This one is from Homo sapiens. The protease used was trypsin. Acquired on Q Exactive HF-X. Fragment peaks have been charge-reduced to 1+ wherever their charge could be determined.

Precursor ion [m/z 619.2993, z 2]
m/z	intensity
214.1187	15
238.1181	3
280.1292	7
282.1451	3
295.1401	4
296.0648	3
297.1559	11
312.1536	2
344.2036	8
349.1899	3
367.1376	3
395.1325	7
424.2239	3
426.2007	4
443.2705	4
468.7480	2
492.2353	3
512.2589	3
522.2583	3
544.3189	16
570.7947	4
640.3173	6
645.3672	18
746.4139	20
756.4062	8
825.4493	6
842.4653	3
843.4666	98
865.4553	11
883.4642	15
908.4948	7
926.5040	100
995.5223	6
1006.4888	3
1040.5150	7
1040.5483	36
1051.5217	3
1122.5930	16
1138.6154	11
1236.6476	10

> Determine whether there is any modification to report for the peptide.
Yes. Modification(s): phosphorylation on T3 and a heavy SILAC label on R10.

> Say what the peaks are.
344.2036 y2+
443.2705 y3+
544.3189 y4+
645.3672 y5+
746.4139 y6+
843.4666 y7+
214.1187 b2+
395.1325 b3+
825.4493 y7-H2O+
926.5040 y8-H3PO4+
1040.5483 y9-H3PO4+
297.1559 b3-H3PO4+
367.1376 a3+
296.0648 NT(+79.97) internal

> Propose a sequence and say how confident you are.
VNT(+79.97)PTTTVYR(+6.02) (99%)

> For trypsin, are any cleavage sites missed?
There are none.

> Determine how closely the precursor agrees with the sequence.
-0.5 ppm, based on a calculated m/z of 619.2996.

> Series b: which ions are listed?
b2 and b3.

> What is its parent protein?
Threonine--tRNA ligase 1, cytoplasmic (TARS1, P26639), residues 244 to 253.